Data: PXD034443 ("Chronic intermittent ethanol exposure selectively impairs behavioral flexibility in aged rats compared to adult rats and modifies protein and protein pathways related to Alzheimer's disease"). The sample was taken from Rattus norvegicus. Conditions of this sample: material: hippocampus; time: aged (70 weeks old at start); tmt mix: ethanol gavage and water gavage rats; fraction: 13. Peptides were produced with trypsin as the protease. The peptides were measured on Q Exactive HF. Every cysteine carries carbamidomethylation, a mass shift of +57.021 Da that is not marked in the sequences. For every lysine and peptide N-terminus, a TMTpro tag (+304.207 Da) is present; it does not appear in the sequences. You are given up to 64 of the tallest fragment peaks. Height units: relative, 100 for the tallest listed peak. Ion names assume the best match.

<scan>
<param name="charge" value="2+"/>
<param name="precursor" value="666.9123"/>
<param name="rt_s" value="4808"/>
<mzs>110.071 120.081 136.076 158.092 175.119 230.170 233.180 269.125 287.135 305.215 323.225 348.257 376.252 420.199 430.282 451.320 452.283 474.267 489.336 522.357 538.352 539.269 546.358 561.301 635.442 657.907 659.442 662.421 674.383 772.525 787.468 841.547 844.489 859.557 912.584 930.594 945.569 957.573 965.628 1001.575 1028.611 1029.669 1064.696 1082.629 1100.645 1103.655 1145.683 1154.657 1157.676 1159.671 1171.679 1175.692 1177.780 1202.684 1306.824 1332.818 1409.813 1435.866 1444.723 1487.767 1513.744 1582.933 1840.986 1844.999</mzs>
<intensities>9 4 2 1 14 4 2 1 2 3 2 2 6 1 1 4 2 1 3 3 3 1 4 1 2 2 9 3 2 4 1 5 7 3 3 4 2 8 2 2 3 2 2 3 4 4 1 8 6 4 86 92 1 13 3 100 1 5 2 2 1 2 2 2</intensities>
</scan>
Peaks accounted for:
* 175.12 = y1
* 474.27 = y4
* 561.30 = y5
* 674.38 = y6
* 787.47 = y7
* 844.49 = y8
* 957.57 = y9
* 376.25 = b1
* 489.34 = b2
* 546.36 = b3
* 659.44 = b4
* 772.53 = b5
* 859.56 = b6
* 930.59 = b7
* 1029.67 = b8
* 158.09 = y1-17
* 287.14 = y2-17
* 841.55 = b6-18
* 912.58 = b7-18
* 348.26 = a1
* 657.91 = p-18^2
* 1332.82 = p
* 305.22 = intact tag
Putative peptide: ALGLLSAVER
Est. probability: 99%
Modified residues: only the fixed ones | Molecular formula: C53[13C]7H106N14[15N]2O17 | Monoisotopic mass: 1331.8097 Da | Error: +0.2 ppm | Taxon: Rattus norvegicus